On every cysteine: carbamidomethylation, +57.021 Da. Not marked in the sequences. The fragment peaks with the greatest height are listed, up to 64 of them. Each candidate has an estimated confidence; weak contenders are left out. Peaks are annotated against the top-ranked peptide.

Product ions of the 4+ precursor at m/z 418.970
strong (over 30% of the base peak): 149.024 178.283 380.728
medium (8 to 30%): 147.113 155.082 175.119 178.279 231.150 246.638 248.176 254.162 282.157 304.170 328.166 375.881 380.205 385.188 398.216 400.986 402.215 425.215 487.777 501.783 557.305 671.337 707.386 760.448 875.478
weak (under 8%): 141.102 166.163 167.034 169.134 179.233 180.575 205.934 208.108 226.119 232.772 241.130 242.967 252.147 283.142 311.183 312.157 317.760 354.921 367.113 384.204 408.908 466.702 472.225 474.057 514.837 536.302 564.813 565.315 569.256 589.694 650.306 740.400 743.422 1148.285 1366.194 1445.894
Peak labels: y1 +K (147.113), y6 (760.448), y6^2+ (380.728), y7 +D (875.478), y8^2+ +V (487.777), y9^2+ +P (536.302), y10^2+ +G (564.813), b2 +RP (254.162), b3 +G (311.183), b4 +S (398.216), y6-NH3 (743.422), b4-H2O (380.205), internal PVD (312.157), y10^2+ isotope (565.315)
Potential peptides:
- RPGSM[Oxidation]GPVDPNRVFK	99%
Molecular formula: C72H117N23O21S; Share of listed intensity explained: 24%; Bond coverage: 9 of 14; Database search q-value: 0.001; Observed mass: 1671.851 Da

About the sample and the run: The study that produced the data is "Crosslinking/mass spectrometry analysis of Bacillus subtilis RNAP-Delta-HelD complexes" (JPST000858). The protein sample was treated with trypsin for digestion. For these measurements the instrument was Orbitrap Fusion Lumos.